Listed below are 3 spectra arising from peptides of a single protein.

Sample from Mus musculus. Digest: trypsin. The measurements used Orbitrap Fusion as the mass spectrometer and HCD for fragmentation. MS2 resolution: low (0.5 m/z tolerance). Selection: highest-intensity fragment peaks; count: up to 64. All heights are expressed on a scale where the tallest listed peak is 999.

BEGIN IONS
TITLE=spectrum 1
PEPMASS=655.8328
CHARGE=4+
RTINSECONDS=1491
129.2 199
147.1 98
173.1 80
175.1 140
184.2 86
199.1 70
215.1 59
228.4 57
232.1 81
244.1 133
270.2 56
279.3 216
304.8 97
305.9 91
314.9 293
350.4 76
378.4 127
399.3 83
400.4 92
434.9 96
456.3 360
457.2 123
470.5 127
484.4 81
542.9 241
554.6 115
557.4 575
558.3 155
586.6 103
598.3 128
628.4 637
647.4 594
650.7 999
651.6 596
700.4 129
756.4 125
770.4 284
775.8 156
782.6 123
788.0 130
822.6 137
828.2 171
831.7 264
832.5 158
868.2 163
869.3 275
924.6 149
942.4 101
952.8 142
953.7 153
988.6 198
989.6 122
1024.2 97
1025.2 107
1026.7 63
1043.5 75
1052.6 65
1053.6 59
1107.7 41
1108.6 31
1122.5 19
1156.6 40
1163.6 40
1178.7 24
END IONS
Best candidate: QMQTHFLALKEHLTNEAATGSHR - 99%
Explained peaks:
175.1 y1
232.1 a2
279.3 y5²⁺
314.9 y6²⁺
350.4 y7²⁺
399.3 y3
456.3 y4
457.2 y4 M+1
557.4 y5
558.3 y5 M+1
598.3 a5 or b15³⁺
628.4 y6
647.4 y12²⁺
756.4 b6-NH3
775.8 y14²⁺
788.0 y21³⁺
828.2 y8
868.2 y16²⁺
924.6 y17²⁺
942.4 y9
1026.7 y10-NH3
1043.5 y10
1052.6 b9-H2O
1156.6 y11

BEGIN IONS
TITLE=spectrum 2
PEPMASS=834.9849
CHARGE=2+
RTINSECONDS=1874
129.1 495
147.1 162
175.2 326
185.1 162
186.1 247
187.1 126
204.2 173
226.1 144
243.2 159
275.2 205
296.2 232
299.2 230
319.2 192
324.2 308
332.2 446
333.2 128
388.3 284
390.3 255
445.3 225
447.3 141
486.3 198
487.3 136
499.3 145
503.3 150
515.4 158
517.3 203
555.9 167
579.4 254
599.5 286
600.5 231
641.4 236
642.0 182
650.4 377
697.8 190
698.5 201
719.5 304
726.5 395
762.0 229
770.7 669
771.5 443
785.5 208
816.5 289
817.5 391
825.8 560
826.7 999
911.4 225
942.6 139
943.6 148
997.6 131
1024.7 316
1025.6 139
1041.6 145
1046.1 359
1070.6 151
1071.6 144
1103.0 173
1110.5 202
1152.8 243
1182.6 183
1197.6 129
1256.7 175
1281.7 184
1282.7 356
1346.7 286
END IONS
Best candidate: RVVELEGQLKELGAK - 95%
Explained peaks:
129.1 a1
147.1 y1
275.2 y3
388.3 y4
499.3 y5-H2O
517.3 y5
579.4 b5-H2O
726.5 b6
825.8 precursor-H2O²⁺
911.4 b8
943.6 y9
1024.7 b9
1025.6 b9 M+1
1152.8 b10
1281.7 b11

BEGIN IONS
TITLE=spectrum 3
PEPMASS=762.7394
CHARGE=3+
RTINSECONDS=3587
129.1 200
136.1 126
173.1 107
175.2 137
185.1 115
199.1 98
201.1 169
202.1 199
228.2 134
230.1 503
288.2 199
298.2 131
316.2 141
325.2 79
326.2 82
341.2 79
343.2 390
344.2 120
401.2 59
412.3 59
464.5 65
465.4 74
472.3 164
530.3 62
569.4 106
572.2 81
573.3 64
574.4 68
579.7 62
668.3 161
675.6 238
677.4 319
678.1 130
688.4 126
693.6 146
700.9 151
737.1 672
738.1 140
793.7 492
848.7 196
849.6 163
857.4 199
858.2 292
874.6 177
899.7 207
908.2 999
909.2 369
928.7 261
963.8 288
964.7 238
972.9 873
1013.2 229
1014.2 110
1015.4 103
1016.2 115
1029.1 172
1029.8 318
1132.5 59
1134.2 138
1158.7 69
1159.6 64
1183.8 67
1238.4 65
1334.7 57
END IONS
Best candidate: NDLETQISNLNDKLASLNRK - 99%
Explained peaks:
129.1 y1-H2O
202.1 a2
230.1 b2
325.2 b3-H2O
326.2 b3-NH3
343.2 b3
401.2 y7²⁺
465.4 y8²⁺
472.3 b4
530.3 y4
572.2 y15³⁺
579.7 y10²⁺
688.4 y6
693.6 y12²⁺
737.1 y13²⁺
793.7 y14²⁺
848.7 y15-H2O²⁺
857.4 y15²⁺
908.2 y16²⁺
963.8 y17-H2O²⁺
972.9 y17²⁺
1029.1 y18²⁺
1158.7 y10

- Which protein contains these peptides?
  Uveal autoantigen with coiled-coil domains and ankyrin repeats (Uaca, Q8CGB3).

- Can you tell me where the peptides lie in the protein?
  QMQTHFLALKEHLTNEAATGSHR (520-542), RVVELEGQLKELGAK (613-627), NDLETQISNLNDKLASLNRK (1236-1255).

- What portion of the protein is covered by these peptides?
  58 of 1411 residues (4%).